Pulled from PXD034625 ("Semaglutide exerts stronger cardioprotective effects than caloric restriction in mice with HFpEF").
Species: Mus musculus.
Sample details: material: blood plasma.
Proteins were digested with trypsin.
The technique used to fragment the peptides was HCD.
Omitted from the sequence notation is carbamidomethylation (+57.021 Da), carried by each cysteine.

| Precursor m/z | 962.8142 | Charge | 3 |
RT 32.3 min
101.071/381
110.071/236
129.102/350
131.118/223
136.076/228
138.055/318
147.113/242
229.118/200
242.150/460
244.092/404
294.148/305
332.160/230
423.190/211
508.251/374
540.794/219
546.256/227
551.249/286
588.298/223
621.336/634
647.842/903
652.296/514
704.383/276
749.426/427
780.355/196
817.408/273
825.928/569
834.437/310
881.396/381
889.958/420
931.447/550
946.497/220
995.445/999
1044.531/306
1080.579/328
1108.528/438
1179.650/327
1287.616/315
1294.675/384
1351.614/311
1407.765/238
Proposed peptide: LQEHLKPYAVDLQDQINTQTQEM[Oxidation]K (high)
Explained intensity: 94% | Bonds covered: 19 of 23 | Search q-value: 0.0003 | Source protein: Apolipoprotein A-IV (Apoa4, P06728) | Protein positions: 131-154
Peak identities: y1+ = 147.11; y2+ = 294.15; y3+ = 423.19; y4+ = 551.25; y5+ = 652.30; y6+ = 780.36; y7+ = 881.40; y8+ = 995.45; y9+ = 1108.53; y11+ = 1351.61; b2+ = 242.15; b4+ = 508.25; b5+ = 621.34; b6+ = 749.43; b9+ = 1080.58; b9++ = 540.79; b10+ = 1179.65; b11+ = 1294.68; b11++ = 647.84; b12+ = 1407.77; b12++ = 704.38; b14++ = 825.93; b15++ = 889.96; b16++ = 946.50; y1-H2O+ = 129.10; y5-CH4SO+ = 588.30; y8-CH4SO+ = 931.45; y9-CH4SO+ = 1044.53; y9-NH3++ = 546.26; y11-CH4SO+ = 1287.62; b14-NH3++ = 817.41; DL internal = 229.12; QD internal = 244.09; PYA internal = 332.16; imm(Q) = 101.07; imm(H) = 110.07; imm(Y) = 136.08